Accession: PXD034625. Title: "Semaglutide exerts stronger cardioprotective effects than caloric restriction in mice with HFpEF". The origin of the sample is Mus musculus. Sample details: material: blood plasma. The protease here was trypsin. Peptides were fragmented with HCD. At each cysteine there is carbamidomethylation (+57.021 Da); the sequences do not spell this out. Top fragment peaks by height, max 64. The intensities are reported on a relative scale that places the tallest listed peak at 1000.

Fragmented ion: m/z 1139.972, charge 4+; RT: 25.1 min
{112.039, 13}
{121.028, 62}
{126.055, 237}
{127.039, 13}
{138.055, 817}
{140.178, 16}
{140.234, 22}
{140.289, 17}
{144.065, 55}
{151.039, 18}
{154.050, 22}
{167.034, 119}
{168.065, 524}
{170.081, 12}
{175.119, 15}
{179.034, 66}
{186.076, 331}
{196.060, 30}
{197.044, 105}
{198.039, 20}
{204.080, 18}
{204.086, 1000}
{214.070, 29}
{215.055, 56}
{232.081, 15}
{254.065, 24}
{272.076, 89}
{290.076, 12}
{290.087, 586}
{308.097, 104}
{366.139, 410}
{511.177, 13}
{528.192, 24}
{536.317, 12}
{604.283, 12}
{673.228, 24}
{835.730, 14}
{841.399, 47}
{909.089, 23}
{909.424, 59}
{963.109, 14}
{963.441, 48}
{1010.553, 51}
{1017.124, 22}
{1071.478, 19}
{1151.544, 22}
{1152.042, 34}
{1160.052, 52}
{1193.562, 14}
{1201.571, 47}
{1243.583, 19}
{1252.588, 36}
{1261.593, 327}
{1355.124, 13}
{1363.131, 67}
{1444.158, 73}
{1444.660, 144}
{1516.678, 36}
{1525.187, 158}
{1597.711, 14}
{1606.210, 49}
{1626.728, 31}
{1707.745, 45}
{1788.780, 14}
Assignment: HSIEHFNN[Glycan:HexNAc4Hex5NeuGc2]NTDHSHLFTLR as its M+1 isotope
Match probability: 90%
PTMs: an N-glycan of composition HexNAc4Hex5NeuGc2 on N8 | Calculated mass: 4554.8563 Da | Bond coverage: 4 of 18 | Source protein: Kininogen-1 (Kng1, O08677) | Location: 161-179 | Protein's organism: Mus musculus | Stretches of unproven order: H1-H5, F6-D11, H12-L15, F16-L18
Peak annotations: 175.12 y1 +R, 536.32 y4 +FTL, 1010.55 y8, 604.28 b5, 138.06 oxonium HexNAc fragment, 144.07 oxonium HexNAc fragment, 168.07 oxonium HexNAc-2H2O, 186.08 oxonium HexNAc-H2O, 204.09 oxonium HexNAc, 290.09 oxonium NeuGc-H2O, 308.10 oxonium NeuGc, 366.14 oxonium HexHexNAc, 528.19 oxonium Hex2HexNAc, 841.40 Y1+++, 909.09 Y2+++, 963.11 Y3+++, 1017.12 Y4+++, 1160.05 Y0++, 1261.59 Y1++, 1363.13 Y2++, 1444.16 Y3++, 1525.19 Y4++, 1606.21 Y5++, 909.42 Y2+++ M+1, 963.44 Y3+++ M+1, 1444.66 Y3++ M+1